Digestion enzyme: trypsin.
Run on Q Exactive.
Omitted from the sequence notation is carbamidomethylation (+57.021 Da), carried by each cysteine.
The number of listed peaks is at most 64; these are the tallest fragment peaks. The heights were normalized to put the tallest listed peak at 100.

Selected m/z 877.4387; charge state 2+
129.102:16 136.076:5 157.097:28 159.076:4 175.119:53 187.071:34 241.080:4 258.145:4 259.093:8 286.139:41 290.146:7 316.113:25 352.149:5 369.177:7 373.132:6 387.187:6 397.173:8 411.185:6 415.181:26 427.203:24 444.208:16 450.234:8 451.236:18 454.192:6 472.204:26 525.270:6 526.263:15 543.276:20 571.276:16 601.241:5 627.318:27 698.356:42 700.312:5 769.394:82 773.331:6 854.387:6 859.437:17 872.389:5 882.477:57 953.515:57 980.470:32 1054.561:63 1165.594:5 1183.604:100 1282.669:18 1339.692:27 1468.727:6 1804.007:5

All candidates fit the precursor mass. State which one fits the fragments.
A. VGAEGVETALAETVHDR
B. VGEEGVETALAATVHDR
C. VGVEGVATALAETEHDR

Select B (VGEEGVETALAATVHDR). Matches among the b and y ions: 5 for A, 20 for B and 4 for C.

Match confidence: high
Fragment assignments: {"a2+": 129.102, "b2+": 157.097, "int GE-CO": 159.076, "y1+": 175.119, "int GE": 187.071, "int EE-H2O": 241.080, "a3+": 258.145, "int EE": 259.093, "b3+": 286.139, "y2+": 290.146, "int GEE": 316.113, "int GEEG": 373.132, "a4+": 387.187, "b4-H2O+": 397.173, "b4+": 415.181, "y3+": 427.203, "a5+": 444.208, "b5-H2O+": 454.192, "b5+": 472.204, "a6+": 543.276, "b6+": 571.276, "y5+": 627.318, "y6+": 698.356, "b7+": 700.312, "y7+": 769.394, "b9-H2O+": 854.387, "b9+": 872.389, "y8+": 882.477, "y9+": 953.515, "y10+": 1054.561, "y11-H2O+": 1165.594, "y11+": 1183.604, "y12+": 1282.669, "y13+": 1339.692, "y14+": 1468.727}